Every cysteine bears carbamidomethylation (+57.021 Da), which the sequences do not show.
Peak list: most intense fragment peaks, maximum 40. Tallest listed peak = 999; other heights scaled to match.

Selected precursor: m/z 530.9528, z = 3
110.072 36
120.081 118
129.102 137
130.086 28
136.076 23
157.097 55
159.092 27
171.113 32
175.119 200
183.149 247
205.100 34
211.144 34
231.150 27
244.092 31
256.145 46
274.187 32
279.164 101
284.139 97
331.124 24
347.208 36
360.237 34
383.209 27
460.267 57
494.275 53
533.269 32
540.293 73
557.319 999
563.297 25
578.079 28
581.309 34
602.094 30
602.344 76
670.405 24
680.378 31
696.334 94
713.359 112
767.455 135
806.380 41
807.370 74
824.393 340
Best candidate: KAFFSDQPIPWVR
Confidence: 99%
PTMs: none; Calculated monoisotopic mass: 1589.8354 Da; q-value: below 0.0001; From protein: Cytochrome c (MXAN_6078, Q1CZG0); Position in protein: 107-119
What each peak is:
- immonium F, 120.081
- immonium W, 159.092
- y1, 175.119
- PI-CO internal, 183.149
- PI internal, 211.144
- DQ internal, 244.092
- PW-CO internal, 256.145
- y2, 274.187
- y4^2, 279.164
- PW internal, 284.139
- SDQ internal, 331.124
- b3, 347.208
- PWV internal, 383.209
- y3, 460.267
- b4, 494.275
- y4-NH3, 540.293
- y4, 557.319
- b5-H2O, 563.297
- b5, 581.309
- y5, 670.405
- b6, 696.334
- y6, 767.455
- b7-H2O, 806.380
- b7-NH3, 807.370
- b7, 824.393

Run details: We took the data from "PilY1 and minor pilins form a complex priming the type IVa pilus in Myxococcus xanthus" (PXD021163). The analysed material came from Myxococcus xanthus DK 1622. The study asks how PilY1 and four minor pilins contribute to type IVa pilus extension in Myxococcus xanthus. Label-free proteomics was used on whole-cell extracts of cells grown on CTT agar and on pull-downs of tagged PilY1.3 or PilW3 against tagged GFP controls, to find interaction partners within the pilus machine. The sample: strain: DK1622 derivative. Protein cleavage by trypsin. Mass spectrometer: Q Exactive.